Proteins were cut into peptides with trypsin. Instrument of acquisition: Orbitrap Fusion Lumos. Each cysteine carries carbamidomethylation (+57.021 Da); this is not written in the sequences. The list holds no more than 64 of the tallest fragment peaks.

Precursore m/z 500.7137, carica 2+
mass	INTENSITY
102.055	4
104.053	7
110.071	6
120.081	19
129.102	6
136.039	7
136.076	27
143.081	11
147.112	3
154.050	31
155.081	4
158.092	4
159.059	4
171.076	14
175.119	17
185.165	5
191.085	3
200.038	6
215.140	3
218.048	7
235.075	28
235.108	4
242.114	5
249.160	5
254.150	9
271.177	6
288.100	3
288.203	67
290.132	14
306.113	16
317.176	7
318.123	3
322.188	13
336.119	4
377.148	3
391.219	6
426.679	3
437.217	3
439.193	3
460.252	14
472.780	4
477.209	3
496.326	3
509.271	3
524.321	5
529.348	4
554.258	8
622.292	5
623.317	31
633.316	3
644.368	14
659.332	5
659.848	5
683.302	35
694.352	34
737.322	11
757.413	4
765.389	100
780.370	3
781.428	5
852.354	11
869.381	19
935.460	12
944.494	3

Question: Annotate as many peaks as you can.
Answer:
* 175.119 = y1
* 554.258 = y4
* 683.302 = y5
* 869.381 = y6
* 158.092 = y1-NH3
* 852.354 = y6-NH3
* 426.679 = y6-NH3(2+)
* 290.132 = a2
* 102.055 = imm(E)
* 104.053 = imm(M)
* 136.076 = imm(Y)

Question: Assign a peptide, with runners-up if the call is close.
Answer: MWEEYSR - 95%

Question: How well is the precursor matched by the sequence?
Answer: Since the calculated m/z is 500.7133, the error works out to +0.8 ppm.